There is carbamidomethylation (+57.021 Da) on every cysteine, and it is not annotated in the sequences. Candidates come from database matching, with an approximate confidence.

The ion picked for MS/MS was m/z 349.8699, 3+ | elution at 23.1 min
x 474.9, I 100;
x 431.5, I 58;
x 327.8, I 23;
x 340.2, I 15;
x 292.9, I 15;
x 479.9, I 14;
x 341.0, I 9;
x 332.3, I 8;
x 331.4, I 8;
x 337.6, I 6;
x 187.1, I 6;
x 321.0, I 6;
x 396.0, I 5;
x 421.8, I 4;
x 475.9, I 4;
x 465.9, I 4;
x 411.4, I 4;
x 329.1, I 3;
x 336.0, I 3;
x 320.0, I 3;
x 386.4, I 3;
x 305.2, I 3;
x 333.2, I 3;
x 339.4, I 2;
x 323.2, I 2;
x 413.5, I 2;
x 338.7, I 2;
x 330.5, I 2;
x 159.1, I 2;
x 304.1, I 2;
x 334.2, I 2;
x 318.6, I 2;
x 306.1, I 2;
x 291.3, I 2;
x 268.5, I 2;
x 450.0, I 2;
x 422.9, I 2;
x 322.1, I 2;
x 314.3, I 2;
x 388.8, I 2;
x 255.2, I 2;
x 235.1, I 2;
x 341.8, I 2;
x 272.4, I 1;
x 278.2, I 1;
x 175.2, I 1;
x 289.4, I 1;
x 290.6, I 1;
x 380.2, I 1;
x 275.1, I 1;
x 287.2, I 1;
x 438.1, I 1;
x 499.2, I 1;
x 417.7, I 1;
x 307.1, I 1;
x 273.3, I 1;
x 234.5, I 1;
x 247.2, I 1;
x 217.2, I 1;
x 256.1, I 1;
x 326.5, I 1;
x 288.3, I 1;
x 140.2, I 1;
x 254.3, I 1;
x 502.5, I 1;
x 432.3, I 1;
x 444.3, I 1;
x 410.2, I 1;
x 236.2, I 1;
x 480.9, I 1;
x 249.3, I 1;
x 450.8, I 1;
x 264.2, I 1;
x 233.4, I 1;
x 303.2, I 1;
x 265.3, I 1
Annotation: y3 +NPR = 386.4, y5++ +YK = 339.4, y7++ +AL = 431.5, y8++ +S = 474.9, b2 +VS = 187.1, a2 = 159.1
Best candidate: VSALYKNPR
Reliability: high
Lower-ranked matches: none
PTMs: none
Formula: C47H78N14O13
Theoretical neutral mass: 1046.5873 Da
Intensity explained: 45%
Bonds covered: 4 of 8
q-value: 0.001
Precursor neutral mass: 1046.588 Da

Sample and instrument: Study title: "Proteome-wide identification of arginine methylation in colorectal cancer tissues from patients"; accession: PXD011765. Source organism: Homo sapiens. The sample: material: colon tumour tissue, pooled from 10 patients; clinical group: colorectal cancer stage II and III. Enzyme used for proteolysis: trypsin. Instrument: LTQ Orbitrap Velos; fragmentation: CID. Fragments were measured at unit resolution, so match them within 0.5 m/z.